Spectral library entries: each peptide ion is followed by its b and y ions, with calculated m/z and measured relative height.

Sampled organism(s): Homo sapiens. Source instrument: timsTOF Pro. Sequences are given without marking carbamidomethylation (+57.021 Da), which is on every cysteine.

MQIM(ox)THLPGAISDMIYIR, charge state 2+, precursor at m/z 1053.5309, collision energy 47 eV
373.1904 (100) b_3
451.2664 (75) y_3
520.2258 (93) b_4
695.3909 (58) y_5
758.3324 (96) b_6
810.4178 (50) y_6
871.4164 (66) b_7
897.4499 (65) y_7
1010.5339 (80) y_8
1138.5925 (61) y_10
1235.6453 (73) y_11
1348.7294 (51) y_12

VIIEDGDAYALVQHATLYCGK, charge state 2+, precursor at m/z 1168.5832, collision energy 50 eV
364.1649 (100) y_3
527.2283 (90) y_4
640.3123 (9) y_5
812.3971 (71) y_7
949.4560 (65) y_8
1176.5830 (40) y_10
1360.7042 (14) y_12

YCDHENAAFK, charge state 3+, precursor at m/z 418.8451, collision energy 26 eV
294.1812 (59) y_2
408.7036 (76) y_7^2+
439.1282 (54) b_3
546.2324 (58) y_9^2+
550.2984 (44) y_5
576.1871 (36) b_4
679.3409 (60) y_6
705.2297 (63) b_5
819.2726 (100) b_6
890.3098 (41) b_7

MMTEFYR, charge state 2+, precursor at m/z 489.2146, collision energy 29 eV
263.0883 (51) b_2
485.2507 (37) y_3
614.2933 (56) y_4
715.3409 (100) y_5
846.3815 (70) y_6

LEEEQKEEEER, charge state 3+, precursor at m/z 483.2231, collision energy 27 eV
304.1616 (42) y_2
410.1958 (92) y_6^2+
562.2467 (34) y_4
603.2676 (100) y_9^2+
629.2777 (81) b_5
667.7889 (64) y_10^2+
691.2893 (35) y_5
819.3843 (99) y_6
886.4153 (16) b_7
947.4429 (38) y_7

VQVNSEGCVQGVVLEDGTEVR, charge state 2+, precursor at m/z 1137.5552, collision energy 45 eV
403.2299 (46) y_3
528.2776 (100) b_5
676.3260 (93) y_6
805.3687 (60) y_7
918.4527 (91) y_8
973.4407 (77) b_9
1017.5211 (76) y_9
1257.5892 (8) b_12

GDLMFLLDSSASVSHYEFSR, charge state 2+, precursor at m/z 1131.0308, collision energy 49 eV
417.1802 (84) b_4
538.2620 (63) y_4
564.2487 (48) b_5
677.3327 (76) b_6
701.3253 (48) y_5
790.4167 (45) b_7
905.4437 (30) b_8
925.4163 (100) y_7
1024.4846 (50) y_8
1079.5078 (36) b_10
1182.5538 (81) y_10
1269.5858 (60) y_11
1356.6179 (24) y_12
1471.6448 (44) y_13
1697.8130 (59) y_15